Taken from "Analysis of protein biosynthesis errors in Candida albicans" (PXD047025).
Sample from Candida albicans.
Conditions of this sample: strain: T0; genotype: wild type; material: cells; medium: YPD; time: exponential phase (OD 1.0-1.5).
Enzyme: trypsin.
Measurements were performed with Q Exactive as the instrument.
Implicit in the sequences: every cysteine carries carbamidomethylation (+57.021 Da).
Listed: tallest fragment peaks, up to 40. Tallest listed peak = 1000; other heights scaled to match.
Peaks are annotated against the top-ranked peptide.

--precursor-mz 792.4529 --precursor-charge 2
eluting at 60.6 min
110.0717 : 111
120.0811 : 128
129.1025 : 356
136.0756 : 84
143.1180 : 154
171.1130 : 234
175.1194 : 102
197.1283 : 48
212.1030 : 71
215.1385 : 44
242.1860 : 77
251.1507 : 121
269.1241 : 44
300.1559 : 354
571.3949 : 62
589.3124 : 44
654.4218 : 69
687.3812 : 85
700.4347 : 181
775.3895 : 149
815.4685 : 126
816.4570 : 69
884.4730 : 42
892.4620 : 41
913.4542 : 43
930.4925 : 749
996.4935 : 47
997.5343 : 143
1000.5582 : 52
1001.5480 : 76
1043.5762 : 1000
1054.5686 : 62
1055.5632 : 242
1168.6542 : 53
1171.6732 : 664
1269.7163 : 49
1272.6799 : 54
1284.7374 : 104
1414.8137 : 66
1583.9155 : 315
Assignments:
175.1194 → y1 +R
571.3949 → y5
700.4347 → y6 +E
815.4685 → y7 +D
930.4925 → y8 +D
1043.5762 → y9 +I
1171.6732 → y10 +K
171.1130 → b2 +AV
300.1559 → b3 +E
654.4218 → b6 +LKI
884.4730 → b8 +DD
996.4935 → b9-NH3
143.1180 → a2
242.1860 → internal LK
Ranking:
#1 AVELKIDDELLVAR | secure
Molecular formula: C70H122N18O23
Calculated mass: 1582.8930 Da
Precursor mass error: -1.1 ppm
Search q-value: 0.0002
Organism: Candida albicans
Precursor neutral mass: 1582.891 Da
Order not shown by the fragments: A1-V2, L10-A13